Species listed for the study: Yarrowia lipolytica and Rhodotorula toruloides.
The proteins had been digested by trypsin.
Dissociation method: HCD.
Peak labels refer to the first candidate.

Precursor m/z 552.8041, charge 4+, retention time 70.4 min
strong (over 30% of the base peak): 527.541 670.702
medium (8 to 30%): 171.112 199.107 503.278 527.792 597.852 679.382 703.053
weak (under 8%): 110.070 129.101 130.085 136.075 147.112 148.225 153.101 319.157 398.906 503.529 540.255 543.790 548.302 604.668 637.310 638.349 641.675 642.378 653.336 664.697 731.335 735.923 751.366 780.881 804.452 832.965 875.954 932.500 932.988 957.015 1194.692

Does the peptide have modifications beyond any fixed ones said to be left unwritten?
No, none.

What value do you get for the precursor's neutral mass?
2207.187 Da, from (m/z − 1.00728) × 4.

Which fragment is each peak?
Imm-H at 110.070, y1-H2O at 129.101, y1-NH3 at 130.085, Imm-Y at 136.075, y1 at 147.112, a2 at 171.112, b2 at 199.107, y10+++ at 398.906, y17++++ at 503.278, y17++++ 13C at 503.529, y18++++ at 527.541, y18++++ 13C at 527.792, internal-PTFGH at 540.255, precursor-H2O++++ at 548.302, y10++ at 597.852, y15+++ at 604.668, internal-PPTFGH at 637.310, y16+++ at 638.349, y6 at 642.378, internal-PTFGHL at 653.336, y17+++ at 670.702, y11++ at 679.382, y18+++ at 703.053, y12++ at 735.923, y13++ at 804.452, y14++ at 832.965, y16++ at 957.015, y10 at 1194.692

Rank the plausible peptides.
  TPPTFGHLYPWIRPPSTLK: very high, 99%